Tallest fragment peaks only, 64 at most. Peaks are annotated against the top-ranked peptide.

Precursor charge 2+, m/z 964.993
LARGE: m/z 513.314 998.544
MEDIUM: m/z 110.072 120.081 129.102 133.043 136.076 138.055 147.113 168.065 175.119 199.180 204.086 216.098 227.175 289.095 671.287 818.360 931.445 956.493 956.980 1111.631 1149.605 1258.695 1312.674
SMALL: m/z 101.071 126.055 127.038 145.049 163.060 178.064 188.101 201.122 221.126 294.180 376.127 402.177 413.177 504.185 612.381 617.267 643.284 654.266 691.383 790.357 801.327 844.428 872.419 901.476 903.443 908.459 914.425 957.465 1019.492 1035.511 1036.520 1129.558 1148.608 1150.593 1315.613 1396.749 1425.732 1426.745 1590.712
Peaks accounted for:
  110.072 immonium H
  120.081 immonium F
  175.119 y1
  216.098 internal GAS
  221.126 a2
  402.177 b4-H2O
  654.266 b6-NH3
  671.287 b6
  790.357 a7
  801.327 b7-NH3
  818.360 b7
  903.443 a8
  914.425 b8-NH3
  931.445 b8
  956.493 precursor-NH3²⁺
  998.544 y10
  1111.631 y11
  1258.695 y12
Putative peptide: TFGNNHFLPGASLMGPLR, probability 90%
Formula: C87H133N25O23S
Organism: Mus musculus
Observed mass: 1927.971 Da

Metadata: Species: Mus musculus. Sample conditions: genotype: wild type; material: lung; extract: integral membrane fraction (carbonate-extracted); time: adult. The enzyme used for digestion was trypsin.